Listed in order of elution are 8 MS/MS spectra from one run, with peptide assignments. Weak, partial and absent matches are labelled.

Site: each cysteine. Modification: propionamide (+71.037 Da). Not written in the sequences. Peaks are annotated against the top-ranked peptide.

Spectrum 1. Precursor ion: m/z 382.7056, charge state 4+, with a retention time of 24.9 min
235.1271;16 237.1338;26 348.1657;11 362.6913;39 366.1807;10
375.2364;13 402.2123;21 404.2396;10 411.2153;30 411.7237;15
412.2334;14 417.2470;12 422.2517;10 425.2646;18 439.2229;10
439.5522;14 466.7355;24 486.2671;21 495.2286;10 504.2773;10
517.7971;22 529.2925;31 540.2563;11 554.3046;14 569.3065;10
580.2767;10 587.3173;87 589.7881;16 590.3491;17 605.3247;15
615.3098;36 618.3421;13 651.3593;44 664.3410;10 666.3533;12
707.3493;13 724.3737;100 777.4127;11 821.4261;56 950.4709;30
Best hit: no peptide assigned
Precursor neutral mass: 1526.793 Da

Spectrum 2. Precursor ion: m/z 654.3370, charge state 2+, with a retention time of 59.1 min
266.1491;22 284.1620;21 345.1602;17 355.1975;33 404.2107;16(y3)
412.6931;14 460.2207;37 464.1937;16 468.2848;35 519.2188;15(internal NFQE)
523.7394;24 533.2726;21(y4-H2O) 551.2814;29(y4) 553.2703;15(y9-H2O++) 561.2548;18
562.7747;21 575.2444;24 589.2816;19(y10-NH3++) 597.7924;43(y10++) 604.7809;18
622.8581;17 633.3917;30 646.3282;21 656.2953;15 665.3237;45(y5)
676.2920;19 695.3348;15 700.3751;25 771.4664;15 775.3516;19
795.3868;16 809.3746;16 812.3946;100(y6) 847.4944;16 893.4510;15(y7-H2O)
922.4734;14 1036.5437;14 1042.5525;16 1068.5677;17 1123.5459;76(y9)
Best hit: LAET[Dehydrated]VFNFQEK
Estimated probability: 45%
Also possible: LAE[Dehydrated]TVFNFQEK (25%)
Precursor neutral mass: 1306.659 Da

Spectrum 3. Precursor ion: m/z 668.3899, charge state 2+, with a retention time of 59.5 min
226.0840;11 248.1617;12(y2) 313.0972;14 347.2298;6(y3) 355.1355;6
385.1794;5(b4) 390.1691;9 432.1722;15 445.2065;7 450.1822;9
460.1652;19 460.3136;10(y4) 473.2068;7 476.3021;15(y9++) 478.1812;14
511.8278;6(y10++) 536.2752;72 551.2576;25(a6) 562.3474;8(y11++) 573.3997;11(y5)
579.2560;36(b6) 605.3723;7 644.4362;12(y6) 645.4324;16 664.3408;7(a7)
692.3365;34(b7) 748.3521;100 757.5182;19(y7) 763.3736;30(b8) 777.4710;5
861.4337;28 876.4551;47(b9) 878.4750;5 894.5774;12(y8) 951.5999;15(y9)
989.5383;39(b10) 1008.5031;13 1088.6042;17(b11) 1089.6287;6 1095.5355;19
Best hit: [Glu->pyro-Glu]-ETTAGHLALLVTK
Estimated probability: 70%
Also possible: nothing close
Precursor neutral mass: 1334.765 Da

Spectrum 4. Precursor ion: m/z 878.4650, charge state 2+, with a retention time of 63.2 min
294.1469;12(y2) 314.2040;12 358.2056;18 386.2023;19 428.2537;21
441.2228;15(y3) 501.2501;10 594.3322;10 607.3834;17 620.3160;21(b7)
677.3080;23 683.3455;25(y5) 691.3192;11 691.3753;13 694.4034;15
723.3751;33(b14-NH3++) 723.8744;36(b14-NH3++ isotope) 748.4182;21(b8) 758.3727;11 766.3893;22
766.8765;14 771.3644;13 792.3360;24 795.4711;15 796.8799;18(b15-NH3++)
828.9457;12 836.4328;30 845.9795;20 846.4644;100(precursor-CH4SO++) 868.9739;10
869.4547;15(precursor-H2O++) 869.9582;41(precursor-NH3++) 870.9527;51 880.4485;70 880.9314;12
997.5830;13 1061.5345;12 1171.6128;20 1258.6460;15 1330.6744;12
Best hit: APSGHGLKPLDIEFM[Oxidation]K
Estimated probability: 45%
Also possible: nothing close
Precursor neutral mass: 1754.915 Da

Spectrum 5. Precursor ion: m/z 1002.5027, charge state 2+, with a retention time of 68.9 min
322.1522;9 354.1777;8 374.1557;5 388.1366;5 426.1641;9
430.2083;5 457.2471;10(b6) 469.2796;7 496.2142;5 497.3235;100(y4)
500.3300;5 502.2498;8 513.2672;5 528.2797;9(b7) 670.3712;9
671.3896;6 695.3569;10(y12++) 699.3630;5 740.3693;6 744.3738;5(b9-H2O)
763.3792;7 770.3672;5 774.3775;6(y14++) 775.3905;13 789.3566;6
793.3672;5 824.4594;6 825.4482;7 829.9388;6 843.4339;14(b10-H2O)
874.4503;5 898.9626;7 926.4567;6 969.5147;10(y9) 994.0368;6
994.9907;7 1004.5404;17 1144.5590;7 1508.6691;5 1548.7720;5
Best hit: GVSGGVASFVCQATGDPKPR
Estimated probability: 80%
Also possible: nothing close
Precursor neutral mass: 2002.991 Da

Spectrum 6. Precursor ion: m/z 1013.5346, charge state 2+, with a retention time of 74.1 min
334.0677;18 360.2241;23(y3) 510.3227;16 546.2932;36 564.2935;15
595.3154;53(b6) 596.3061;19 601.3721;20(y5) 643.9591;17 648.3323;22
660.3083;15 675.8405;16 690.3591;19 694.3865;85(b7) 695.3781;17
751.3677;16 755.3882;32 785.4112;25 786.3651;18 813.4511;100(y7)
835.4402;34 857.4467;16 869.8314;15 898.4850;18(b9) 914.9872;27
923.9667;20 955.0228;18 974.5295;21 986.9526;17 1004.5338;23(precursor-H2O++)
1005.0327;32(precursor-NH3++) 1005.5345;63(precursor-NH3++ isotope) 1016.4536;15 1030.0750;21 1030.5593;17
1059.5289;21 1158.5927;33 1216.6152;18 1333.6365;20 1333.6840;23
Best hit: LSLSGHVGFDSLPDQLVNK
Estimated probability: 50%
Also possible: nothing close
Precursor neutral mass: 2025.055 Da

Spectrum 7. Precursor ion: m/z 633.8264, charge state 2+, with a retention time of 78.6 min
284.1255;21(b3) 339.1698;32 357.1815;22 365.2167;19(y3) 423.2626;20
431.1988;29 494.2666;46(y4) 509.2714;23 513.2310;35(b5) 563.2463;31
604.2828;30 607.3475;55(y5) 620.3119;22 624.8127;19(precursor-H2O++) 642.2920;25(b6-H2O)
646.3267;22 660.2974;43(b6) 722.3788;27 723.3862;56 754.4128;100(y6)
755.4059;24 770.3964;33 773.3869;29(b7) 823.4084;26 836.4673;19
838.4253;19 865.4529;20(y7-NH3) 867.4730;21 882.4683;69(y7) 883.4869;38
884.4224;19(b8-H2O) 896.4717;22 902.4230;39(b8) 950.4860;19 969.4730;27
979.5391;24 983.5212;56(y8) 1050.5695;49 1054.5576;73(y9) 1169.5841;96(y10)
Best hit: PDATQFIEFAK
Estimated probability: 99%
Also possible: nothing close
Precursor mass error: +7.1 ppm
Share of listed intensity explained: 55%
Precursor neutral mass: 1265.638 Da

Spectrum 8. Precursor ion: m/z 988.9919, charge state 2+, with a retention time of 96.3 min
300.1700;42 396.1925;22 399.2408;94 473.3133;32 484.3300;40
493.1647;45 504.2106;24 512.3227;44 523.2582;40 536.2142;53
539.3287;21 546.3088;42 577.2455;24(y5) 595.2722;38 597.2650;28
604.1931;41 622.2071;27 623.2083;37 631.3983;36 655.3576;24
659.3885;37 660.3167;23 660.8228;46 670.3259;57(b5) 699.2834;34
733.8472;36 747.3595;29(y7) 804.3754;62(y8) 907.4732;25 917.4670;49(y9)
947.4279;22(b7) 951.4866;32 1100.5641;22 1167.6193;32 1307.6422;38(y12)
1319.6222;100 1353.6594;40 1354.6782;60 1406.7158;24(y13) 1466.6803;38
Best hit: FPYYVYNIIGGLDEEGK
Estimated probability: 90%
Also possible: nothing close
Precursor mass error: +6.3 ppm
Share of listed intensity explained: 20%
Precursor neutral mass: 1975.969 Da

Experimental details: In terms of species, the sample is from Homo sapiens. Sample conditions: material: cerebral cortex; clinical group: chronic traumatic encephalopathy; extract: sarkosyl-insoluble fraction. The peptides result from digestion with trypsin. Data were collected on timsTOF Pro.